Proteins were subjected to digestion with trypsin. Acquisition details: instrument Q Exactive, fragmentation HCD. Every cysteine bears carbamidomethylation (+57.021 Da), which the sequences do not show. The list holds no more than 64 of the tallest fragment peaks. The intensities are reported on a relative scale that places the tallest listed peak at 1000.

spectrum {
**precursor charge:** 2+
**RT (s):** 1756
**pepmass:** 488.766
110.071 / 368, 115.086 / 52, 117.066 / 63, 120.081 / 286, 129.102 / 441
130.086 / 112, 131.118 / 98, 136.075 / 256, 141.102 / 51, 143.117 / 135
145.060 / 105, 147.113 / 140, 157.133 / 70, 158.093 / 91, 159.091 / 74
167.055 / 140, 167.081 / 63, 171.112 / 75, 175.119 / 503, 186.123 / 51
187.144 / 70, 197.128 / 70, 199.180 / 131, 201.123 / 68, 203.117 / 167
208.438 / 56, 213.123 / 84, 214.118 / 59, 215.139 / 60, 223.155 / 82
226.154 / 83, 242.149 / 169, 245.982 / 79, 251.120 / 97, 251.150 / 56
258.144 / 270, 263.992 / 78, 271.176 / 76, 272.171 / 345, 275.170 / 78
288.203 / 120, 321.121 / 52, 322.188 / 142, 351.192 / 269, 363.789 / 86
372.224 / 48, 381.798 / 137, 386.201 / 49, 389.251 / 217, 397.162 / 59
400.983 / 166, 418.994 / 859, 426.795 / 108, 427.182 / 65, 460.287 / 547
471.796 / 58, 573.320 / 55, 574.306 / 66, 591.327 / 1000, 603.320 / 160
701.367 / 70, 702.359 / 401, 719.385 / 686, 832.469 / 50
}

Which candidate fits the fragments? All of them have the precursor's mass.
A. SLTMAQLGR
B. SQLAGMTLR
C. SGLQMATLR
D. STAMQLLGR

(C)
Matching b and y ions: 2 for A, 3 for B, 10 for C and 1 for D.

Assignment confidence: almost certain, 99%
Peak annotations: 175.119 -> y1, 288.203 -> y2, 389.251 -> y3, 460.287 -> y4, 591.327 -> y5, 719.385 -> y6, 832.469 -> y7, 145.060 -> b2, 258.144 -> b3, 386.201 -> b4, 158.093 -> y1-NH3, 271.176 -> y2-NH3, 372.224 -> y3-NH3, 573.320 -> y5-H2O, 574.306 -> y5-NH3, 702.359 -> y6-NH3, 351.192 -> y6-H2O++, 117.066 -> a2, 143.117 -> int. GL-CO, 171.112 -> int. GL, 187.144 -> int. TL-CO, 197.128 -> int. TL-H2O, 215.139 -> int. TL, 242.149 -> int. LQ